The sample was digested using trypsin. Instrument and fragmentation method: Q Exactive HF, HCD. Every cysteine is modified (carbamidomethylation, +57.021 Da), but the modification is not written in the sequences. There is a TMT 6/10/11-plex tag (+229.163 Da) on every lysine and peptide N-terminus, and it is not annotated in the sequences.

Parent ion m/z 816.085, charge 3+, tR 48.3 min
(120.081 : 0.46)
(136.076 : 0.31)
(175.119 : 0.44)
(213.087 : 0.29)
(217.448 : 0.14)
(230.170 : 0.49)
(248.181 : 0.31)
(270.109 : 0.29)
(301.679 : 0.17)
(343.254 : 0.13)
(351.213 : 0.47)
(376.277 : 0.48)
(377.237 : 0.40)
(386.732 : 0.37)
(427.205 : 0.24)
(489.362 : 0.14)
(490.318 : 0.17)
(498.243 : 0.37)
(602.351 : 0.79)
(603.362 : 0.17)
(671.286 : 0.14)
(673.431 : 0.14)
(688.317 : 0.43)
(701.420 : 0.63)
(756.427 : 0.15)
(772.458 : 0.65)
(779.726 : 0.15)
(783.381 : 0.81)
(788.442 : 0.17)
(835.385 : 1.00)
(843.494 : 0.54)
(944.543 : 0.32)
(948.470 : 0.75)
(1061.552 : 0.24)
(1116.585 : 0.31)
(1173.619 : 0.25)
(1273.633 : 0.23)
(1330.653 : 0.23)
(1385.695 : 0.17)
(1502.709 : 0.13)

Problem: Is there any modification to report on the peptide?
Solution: Yes, the peptide is modified: oxidation to kynurenine on W16.

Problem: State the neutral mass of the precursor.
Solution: The calculation (m/z − 1.00728) × 3 returns 2445.233 Da.

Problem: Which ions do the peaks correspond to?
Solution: 175.119 = y1 | 427.205 = y3 | 498.243 = y4 | 688.317 = y5 | 835.385 = y6 | 948.470 = y7 | 1061.552 = y8 | 1273.633 = y10 | 1330.653 = y11 | 1502.709 = y13 | 377.237 = b1 | 602.351 = b3 | 701.420 = b4 | 772.458 = b5 | 843.494 = b6 | 944.543 = b7 | 1116.585 = b9 | 1173.619 = b10 | 1385.695 = b12 | 671.286 = y5-17 | 213.087 = int(PD) | 270.109 = int(DGP) | 120.081 = immonium F | 230.170 = intact tag

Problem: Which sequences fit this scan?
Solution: FPQVAATGDGPDIIFW(+3.99)AHDR [0.90]

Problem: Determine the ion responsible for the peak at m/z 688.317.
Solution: For m/z 688.317, the assignment is y5: the last 5 residues (WAHDR), charge 1+.

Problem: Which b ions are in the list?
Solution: b1, b3, b4, b5, b6, b7, b9, b10 and b12.

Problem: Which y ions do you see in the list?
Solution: y1, y3, y4, y5, y6, y7, y8, y10, y11 and y13.